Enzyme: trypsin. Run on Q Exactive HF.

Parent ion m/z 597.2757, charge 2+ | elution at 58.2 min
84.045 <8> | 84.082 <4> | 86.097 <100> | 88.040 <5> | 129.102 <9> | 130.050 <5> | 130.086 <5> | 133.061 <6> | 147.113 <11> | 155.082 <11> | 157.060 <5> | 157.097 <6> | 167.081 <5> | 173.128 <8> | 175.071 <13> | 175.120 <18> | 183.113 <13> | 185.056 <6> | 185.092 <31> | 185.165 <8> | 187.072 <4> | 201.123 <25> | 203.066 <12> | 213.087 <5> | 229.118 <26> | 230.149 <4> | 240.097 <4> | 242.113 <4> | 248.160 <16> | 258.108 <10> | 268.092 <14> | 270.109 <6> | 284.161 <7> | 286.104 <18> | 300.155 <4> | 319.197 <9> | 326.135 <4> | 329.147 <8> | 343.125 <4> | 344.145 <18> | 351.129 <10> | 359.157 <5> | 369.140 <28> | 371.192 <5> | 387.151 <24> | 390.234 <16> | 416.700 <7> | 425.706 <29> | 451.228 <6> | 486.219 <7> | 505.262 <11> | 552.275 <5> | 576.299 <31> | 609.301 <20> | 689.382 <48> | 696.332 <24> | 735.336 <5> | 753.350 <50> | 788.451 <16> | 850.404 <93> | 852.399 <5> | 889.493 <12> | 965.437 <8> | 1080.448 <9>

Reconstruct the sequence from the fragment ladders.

The uncharged mass of the precursor at m/z 597.2757 (2+) is 1192.537 Da.

y ions, from the C-terminus, starting at water plus a proton (19.018):
y1 175.120: +156.102 = R
y3 451.228: +276.108 = tentatively E + F, order unknown
y4 552.275: +101.047 = T
y5 609.301: +57.026 = G
y6 696.332: +87.031 = S
y7 753.350: +57.018 = G
y8 850.404: +97.054 = P
y9 965.437: +115.033 = D
y10 1080.448: +115.011 = D
How far from the last y ion to MH+? 113.10 = L/I

Reading from the N-terminal end, the b series starts at a proton (1.007):
b2 229.118: +228.111 = tentatively D + L/I, or E + V, or M + P, order unknown
b3 344.145: +115.027 = D

These singly charged ions give only part of the sequence: LDDPGSGT{276.108}R. Leu and Ile weigh the same, so both are written L.

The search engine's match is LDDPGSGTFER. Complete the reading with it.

FE weighs 276.111, for the gap of 276.108.
Calculated mass 1192.536 Da; observed 1192.537 Da.

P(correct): 0.99
Assigned peaks: 84.045 is E-H2O immonium; 86.097 is L/I immonium; 88.040 is D immonium; 155.082 is int PG; 175.120 is y_1; 185.092 is int DP-CO; 201.123 is a_2; 213.087 is int DP; 229.118 is b_2; 242.113 is int PGS; 270.109 is int DPG; 326.135 is b_3-H2O; 344.145 is b_3; 416.700 is y_8-H2O^2; 425.706 is y_8^2; 451.228 is y_3; 552.275 is y_4; 609.301 is y_5; 696.332 is y_6; 735.336 is y_7-H2O; 753.350 is y_7; 850.404 is y_8; 965.437 is y_9; 1080.448 is y_10